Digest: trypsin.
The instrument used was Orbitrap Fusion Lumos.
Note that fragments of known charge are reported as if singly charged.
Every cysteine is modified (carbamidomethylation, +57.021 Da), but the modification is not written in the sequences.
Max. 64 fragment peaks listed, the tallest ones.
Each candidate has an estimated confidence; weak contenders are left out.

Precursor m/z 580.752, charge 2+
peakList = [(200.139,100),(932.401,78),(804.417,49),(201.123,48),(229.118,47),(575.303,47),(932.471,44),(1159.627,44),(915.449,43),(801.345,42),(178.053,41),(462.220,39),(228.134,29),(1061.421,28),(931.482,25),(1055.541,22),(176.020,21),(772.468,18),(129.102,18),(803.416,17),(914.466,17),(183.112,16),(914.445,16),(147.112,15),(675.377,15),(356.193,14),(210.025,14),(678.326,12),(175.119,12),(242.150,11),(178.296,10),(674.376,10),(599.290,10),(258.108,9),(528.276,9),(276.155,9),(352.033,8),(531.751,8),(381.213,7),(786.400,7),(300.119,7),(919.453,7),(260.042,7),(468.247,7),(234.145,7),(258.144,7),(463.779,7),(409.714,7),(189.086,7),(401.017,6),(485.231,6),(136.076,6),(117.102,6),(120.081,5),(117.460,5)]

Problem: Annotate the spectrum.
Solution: 147.112 is y1 +K, 234.145 is y2 +S, 381.213 is y3 +F, 468.247 is y4 +S, 599.290 is y5 +M, 801.345 is y7 +SD, 932.401 is y8 +M, 1061.421 is y9 +E, 229.118 is b2 +VE, 129.102 is y1-H2O, 201.123 is a2, 120.081 is Imm-F

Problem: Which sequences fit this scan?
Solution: {"VEMSDMSFSK": "99%"}